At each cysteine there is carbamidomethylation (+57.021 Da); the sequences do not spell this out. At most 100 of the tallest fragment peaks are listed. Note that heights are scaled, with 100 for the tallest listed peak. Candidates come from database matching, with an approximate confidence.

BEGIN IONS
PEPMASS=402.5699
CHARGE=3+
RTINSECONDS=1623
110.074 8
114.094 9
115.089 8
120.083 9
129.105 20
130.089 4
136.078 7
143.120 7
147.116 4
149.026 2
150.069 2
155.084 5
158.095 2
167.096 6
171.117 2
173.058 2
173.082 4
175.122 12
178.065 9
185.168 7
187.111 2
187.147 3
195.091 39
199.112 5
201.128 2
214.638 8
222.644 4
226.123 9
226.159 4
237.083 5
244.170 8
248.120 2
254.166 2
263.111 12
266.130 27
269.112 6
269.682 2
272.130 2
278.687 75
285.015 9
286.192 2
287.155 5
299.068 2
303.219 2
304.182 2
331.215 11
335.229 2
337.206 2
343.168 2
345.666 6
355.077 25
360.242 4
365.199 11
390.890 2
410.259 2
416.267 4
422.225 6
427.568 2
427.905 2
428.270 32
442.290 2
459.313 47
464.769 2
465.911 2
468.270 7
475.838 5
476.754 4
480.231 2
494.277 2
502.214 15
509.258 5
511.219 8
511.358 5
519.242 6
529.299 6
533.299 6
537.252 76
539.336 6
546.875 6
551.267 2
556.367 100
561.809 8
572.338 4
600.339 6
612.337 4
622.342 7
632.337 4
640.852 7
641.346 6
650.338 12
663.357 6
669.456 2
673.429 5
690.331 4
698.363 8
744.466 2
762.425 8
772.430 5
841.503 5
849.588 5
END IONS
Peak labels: 110.074 is imm H; 158.095 is y1-NH3; 175.122 is y1; 278.687 is y5++; 286.192 is y2-NH3; 303.219 is y2; 335.229 is y6++; 360.242 is y3; 365.199 is b6-H2O++; 442.290 is y4-NH3; 459.313 is y4; 539.336 is y5-NH3; 556.367 is y5; 632.337 is b5-H2O; 669.456 is y6
Best candidate: (carb)-ARHELPVGKR - 0.99
Precursor error: +7.4 ppm; Intensity explained: 31%; Precursor neutral mass: 1204.688 Da

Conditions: Species of origin: Homo sapiens. Fragmentation used: HCD.